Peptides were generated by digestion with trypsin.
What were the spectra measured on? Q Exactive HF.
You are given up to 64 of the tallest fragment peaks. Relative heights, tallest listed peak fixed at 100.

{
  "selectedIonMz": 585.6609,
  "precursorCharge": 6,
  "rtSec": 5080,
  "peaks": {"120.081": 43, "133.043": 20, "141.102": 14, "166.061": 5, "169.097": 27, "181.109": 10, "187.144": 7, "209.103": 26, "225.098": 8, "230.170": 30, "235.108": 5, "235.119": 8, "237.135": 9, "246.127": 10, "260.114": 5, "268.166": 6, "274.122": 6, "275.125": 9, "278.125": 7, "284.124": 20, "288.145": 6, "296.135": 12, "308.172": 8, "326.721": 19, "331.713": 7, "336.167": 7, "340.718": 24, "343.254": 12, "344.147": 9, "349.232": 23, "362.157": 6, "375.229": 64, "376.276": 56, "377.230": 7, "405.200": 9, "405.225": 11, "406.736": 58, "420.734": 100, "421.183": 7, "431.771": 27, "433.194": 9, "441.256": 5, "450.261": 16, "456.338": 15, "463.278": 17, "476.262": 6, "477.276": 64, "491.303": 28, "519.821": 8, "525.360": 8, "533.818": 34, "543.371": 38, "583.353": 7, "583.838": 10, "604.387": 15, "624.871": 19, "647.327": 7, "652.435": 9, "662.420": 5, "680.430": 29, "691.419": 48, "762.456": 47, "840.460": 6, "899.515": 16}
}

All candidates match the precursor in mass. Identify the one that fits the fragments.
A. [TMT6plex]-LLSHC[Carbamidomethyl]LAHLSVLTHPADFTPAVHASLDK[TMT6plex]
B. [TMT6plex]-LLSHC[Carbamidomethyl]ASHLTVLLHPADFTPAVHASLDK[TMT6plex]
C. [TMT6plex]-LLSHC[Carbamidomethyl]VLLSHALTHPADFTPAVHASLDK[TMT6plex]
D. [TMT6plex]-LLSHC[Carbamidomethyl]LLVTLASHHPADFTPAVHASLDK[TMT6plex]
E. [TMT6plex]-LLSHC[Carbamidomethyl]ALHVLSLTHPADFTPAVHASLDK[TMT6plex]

Answer: D ([TMT6plex]-LLSHC[Carbamidomethyl]LLVTLASHHPADFTPAVHASLDK[TMT6plex]). Matched b and y ions: 16 for A, 15 for B, 16 for C, 18 for D and 15 for E.

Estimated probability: 0.99
Peak identities: 376.28 is y(1), 491.30 is y(2), 604.39 is y(3), 691.42 is y(4), 762.46 is y(5), 899.52 is y(6), 450.26 is y(6)++, 583.84 is y(9)++, 343.25 is b(1), 456.34 is b(2), 543.37 is b(3), 680.43 is b(4), 340.72 is b(4)++, 840.46 is b(5), 420.73 is b(5)++, 477.28 is b(6)++, 533.82 is b(7)++, 583.35 is b(8)++, 441.26 is y(6)-H2O++, 525.36 is b(3)-H2O, 662.42 is b(4)-H2O, 331.71 is b(4)-H2O++, 624.87 is b(9)-H2O++, 652.44 is a(4), 141.10 is int PA-CO, 169.10 is int PA, 181.11 is int HA-CO, 209.10 is int HA, 225.10 is int SH, 235.12 is int HP, 237.14 is int VH, 246.13 is int C[Carbamidomethyl]L-CO, 268.17 is int PAV, 274.12 is int C[Carbamidomethyl]L, 275.13 is int HH, 278.13 is int ASH-H2O, 284.12 is int PAD, 296.14 is int ASH, 308.17 is int AVH, 344.15 is int SHH-H2O, 362.16 is int SHH, 405.23 is int PAVH, 421.18 is int HPAD, 433.19 is int ASHH, 476.26 is int PAVHA, 120.08 is imm. F, 133.04 is imm. C(cam), 230.17 is whole tag